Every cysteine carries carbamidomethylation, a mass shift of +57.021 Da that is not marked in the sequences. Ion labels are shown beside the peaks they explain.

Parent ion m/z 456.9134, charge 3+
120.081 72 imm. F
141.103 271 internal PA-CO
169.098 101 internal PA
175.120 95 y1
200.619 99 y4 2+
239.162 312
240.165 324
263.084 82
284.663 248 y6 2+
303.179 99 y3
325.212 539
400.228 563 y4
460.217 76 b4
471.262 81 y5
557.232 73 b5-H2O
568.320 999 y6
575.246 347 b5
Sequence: PSFQDLIPAPAGR
Conf.: almost certain, 99%
Mass error: -1.0 ppm
Share of listed intensity explained: 71%
Bonds covered: 7 of 12
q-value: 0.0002
Measured neutral mass: 1367.718 Da
Order not shown by the fragments: P1-Q4, A11-G12

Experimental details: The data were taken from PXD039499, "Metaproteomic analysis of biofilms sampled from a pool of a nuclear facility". Experimental condition: organism: biofilm bacterial community (Sphingomonas, Caulobacter, Acidovorax); material: biofilm scraped from pool wall; setting: storage pool for radioactive materials in a nuclear facility. Digestion was done with trypsin. The mass spectrometer was Q Exactive HF.